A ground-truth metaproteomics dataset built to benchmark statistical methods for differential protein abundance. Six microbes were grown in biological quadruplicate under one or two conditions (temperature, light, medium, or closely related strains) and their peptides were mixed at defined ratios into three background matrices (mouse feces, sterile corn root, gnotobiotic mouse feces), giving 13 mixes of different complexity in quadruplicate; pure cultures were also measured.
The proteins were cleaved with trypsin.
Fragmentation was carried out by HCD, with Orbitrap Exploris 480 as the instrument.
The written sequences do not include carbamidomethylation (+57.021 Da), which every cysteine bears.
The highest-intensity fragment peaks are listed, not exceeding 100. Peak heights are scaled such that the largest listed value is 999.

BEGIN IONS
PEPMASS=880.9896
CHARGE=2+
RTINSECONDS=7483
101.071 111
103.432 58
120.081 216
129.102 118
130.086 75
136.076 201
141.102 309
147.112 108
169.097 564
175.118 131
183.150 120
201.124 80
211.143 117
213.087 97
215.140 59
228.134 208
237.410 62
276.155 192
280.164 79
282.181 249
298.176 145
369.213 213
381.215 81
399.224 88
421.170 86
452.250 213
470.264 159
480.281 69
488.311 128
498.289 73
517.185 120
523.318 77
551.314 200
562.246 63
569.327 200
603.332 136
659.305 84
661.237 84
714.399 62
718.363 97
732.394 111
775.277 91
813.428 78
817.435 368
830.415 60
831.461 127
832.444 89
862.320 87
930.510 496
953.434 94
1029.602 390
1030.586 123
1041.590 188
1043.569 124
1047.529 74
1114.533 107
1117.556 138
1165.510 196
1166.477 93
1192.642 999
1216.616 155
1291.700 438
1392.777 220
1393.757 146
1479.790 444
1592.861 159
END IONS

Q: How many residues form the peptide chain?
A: 16 residues in total.

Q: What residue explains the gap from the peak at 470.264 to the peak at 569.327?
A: The spacing comes out at 99.063. That corresponds to valine (V), residue mass 99.068.

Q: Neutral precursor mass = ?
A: Computed: 1759.965 Da. Method: (m/z − 1.00728) × 2.

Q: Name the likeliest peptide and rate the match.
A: {"APLSTVYVIVDDLVEK": "secure, 99%"}

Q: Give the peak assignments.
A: 147.112 -> y1 +K | 276.155 -> y2 +E | 488.311 -> y4 +LV | 603.332 -> y5 +D | 718.363 -> y6 +D | 817.435 -> y7 +V | 930.510 -> y8 +I | 1192.642 -> y10 +YV | 1291.700 -> y11 +V | 1392.777 -> y12 +T | 1479.790 -> y13 +S | 1592.861 -> y14 +L | 169.097 -> b2 +AP | 282.181 -> b3 +L | 369.213 -> b4 +S | 470.264 -> b5 +T | 569.327 -> b6 +V | 732.394 -> b7 +Y | 831.461 -> b8 +V | 129.102 -> y1-H2O | 130.086 -> y1-NH3 | 452.250 -> b5-H2O | 551.314 -> b6-H2O | 141.102 -> a2 | 183.150 -> internal-PL-CO | 201.124 -> internal-LS | 211.143 -> internal-PL | 280.164 -> internal-PLS-H2O | 298.176 -> internal-PLS | 399.224 -> internal-PLST | 498.289 -> internal-PLSTV | 136.076 -> immonium Y

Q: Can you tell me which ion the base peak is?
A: The ion observed at m/z 1192.642 is y10. It represents the last 10 residues (YVIVDDLVEK), charge 1+.

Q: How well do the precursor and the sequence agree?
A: Error +2.2 ppm vs. calculated m/z 880.9877.

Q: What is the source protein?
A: IclR family transcriptional regulator (pRL110420, Q1M5W6, Rhizobium johnstonii), residues 63 to 78 (not unique: other genes encoding it, 17).

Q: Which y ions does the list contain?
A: y1, y2, y4, y5, y6, y7, y8, y10, y11, y12, y13 and y14.